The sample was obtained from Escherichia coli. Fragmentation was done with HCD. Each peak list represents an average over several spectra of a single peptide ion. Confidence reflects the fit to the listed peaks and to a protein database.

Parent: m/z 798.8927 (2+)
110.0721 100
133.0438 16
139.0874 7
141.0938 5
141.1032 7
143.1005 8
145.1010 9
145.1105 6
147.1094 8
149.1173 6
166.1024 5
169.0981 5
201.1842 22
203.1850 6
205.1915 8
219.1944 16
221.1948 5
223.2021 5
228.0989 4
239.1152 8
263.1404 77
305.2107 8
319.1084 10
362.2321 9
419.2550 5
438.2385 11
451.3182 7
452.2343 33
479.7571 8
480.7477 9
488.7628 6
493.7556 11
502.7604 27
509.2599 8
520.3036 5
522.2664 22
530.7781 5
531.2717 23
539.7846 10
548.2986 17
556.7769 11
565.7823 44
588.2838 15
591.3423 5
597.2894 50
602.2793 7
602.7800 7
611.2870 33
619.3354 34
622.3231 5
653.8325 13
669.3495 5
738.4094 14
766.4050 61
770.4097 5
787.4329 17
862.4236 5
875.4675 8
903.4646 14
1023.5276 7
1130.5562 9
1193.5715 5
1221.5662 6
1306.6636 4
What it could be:
* (+304.21)-GGEAFHTGC(+57.02)IPF - 0.99
Modifications: an iTRAQ 8-plex tag on the N-terminus and carbamidomethylation on C9
Molecular formula: C65[13C]7H105N18[15N]O20S
Bond coverage: 10 of 11
Protein match: Ribonucleoside-diphosphate reductase 1 subunit alpha (nrdA, P00452)
Protein positions: 270-281
Protein's organism: Escherichia coli
Residues the ladder does not order: P11-F12
Peak assignments: {"y2": 263.1404, "b1": 362.2321, "b2": 419.2550, "b3": 548.2986, "b4": 619.3354, "b5": 766.4050, "b6": 903.4646, "b6(2+)": 452.2343, "b7(2+)": 502.7604, "b8(2+)": 531.2717, "b9": 1221.5662, "b9(2+)": 611.2870, "b7-18(2+)": 493.7556, "b8-18(2+)": 522.2664, "b9-18(2+)": 602.2793, "a3": 520.3036, "a4": 591.3423, "a5": 738.4094, "a6": 875.4675, "a9": 1193.5715, "int HT": 239.1152, "int TGC(+57.02)": 319.1084, "immonium H": 110.0721, "immonium C(cam)": 133.0438, "cleaved tag": 305.2107, "b9-18(2+) iso1": 602.7800}